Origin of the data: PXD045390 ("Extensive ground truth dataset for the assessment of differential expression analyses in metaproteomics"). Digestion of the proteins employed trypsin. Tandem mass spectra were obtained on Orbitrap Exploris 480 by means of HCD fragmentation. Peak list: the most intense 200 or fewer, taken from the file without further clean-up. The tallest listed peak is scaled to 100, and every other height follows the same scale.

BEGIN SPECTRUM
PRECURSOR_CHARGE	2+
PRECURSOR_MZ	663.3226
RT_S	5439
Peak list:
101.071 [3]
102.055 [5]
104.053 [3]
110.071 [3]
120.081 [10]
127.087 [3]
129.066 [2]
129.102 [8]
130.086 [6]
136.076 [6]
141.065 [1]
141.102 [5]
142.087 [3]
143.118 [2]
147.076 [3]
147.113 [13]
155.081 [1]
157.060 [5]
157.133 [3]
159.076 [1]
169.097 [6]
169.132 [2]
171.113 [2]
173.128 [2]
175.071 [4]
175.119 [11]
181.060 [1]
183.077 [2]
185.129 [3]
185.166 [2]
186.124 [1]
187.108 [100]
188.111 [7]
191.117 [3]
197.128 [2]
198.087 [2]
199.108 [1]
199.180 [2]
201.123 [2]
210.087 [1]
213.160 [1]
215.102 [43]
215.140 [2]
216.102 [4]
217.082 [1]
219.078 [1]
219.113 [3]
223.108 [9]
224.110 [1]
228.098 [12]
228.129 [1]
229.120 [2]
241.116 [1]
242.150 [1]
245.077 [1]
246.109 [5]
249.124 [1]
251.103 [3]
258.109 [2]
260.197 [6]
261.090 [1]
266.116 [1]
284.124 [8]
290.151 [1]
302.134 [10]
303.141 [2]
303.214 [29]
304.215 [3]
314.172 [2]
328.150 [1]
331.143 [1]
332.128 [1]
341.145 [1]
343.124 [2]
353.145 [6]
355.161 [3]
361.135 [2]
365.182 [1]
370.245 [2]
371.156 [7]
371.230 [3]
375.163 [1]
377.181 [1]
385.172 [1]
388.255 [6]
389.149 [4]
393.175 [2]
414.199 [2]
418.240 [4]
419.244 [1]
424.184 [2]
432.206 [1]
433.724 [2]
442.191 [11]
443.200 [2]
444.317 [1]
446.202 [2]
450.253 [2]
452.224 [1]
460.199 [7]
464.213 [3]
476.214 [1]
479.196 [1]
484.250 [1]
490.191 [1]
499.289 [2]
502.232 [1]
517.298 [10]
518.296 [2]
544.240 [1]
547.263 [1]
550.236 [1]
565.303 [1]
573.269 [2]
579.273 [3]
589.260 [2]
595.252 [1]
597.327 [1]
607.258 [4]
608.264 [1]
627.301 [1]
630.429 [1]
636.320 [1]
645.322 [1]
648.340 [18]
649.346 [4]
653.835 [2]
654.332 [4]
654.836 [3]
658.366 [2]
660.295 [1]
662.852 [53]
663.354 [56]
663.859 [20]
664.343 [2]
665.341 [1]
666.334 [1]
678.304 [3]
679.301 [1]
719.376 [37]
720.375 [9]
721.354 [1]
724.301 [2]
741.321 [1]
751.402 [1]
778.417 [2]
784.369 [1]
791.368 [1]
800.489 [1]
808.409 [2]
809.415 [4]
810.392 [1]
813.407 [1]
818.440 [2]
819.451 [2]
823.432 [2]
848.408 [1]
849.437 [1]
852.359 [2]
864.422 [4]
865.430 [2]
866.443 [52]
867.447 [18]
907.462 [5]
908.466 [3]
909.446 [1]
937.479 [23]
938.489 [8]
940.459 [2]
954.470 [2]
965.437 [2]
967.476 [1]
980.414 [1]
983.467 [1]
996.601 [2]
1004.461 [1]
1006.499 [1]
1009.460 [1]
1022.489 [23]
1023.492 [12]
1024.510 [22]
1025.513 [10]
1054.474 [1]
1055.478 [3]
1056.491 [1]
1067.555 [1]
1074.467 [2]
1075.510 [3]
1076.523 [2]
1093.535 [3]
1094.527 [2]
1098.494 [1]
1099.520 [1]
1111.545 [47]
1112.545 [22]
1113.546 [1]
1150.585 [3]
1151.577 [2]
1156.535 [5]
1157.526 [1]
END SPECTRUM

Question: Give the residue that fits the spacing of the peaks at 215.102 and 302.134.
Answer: For a gap of 87.032, the match is serine (S), with residue mass 87.032.

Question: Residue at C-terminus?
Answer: Lysine, written K.

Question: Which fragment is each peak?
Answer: immonium Q at 101.071 | immonium E at 102.055 | immonium M at 104.053 | immonium F at 120.081 | y1-H2O+ at 129.102 | y1-NH3+ at 130.086 | int SA-H2O at 141.065 | int SS-CO at 147.076 | y1+ at 147.113 | int SS-H2O at 157.060 | int SA at 159.076 | int SS at 175.071 | a2+ at 187.108 | a2+ iso1 at 188.111 | int AF-CO at 191.117 | b2+ at 215.102 | int AF at 219.113 | int SSA-H2O at 228.098 | int QI at 242.150 | int SSA at 246.109 | int EQ at 258.109 | y2+ at 260.197 | int ME at 261.090 | b3-H2O+ at 284.124 | int AFA at 290.151 | b3+ at 302.134 | int AME at 332.128 | y3-H2O+ at 370.245 | b4-H2O+ at 371.156 | y3-NH3+ at 371.230 | int SAFA at 377.181 | y3+ at 388.255 | int MEQ at 389.149 | int SSAF at 393.175 | a5+ at 432.206 | y7++ at 433.724 | b5-H2O+ at 442.191 | b5+ at 460.199 | int FAME at 479.196 | y4-H2O+ at 499.289 | int MEQI at 502.232 | y4+ at 517.298 | b6-H2O+ at 589.260 | y5+ at 648.340 | y5+ iso1 at 649.346 | b7-H2O+ at 660.295 | b7+ at 678.304 | y6+ at 719.376 | y6+ iso1 at 720.375 | y7+ at 866.443 | y7+ iso1 at 867.447 | y8+ at 937.479 | y8+ iso1 at 938.489 | y9-H2O+ at 1006.499 | y9+ at 1024.510 | y9+ iso1 at 1025.513 | y10-H2O+ at 1093.535 | y10+ at 1111.545 | y10+ iso1 at 1112.545 | y10+ iso2 at 1113.546

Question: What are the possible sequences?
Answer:
- DVSSAFAMEQIK - 99%
Likely interfering peptide: APTDMGWLYNR, charge 2, m/z 662.31; its peaks: b2+ at 169.097 | y1+ at 175.119 | b4+ at 385.172 | y3+ at 452.224 | y6+ at 808.409 | y8+ at 1054.474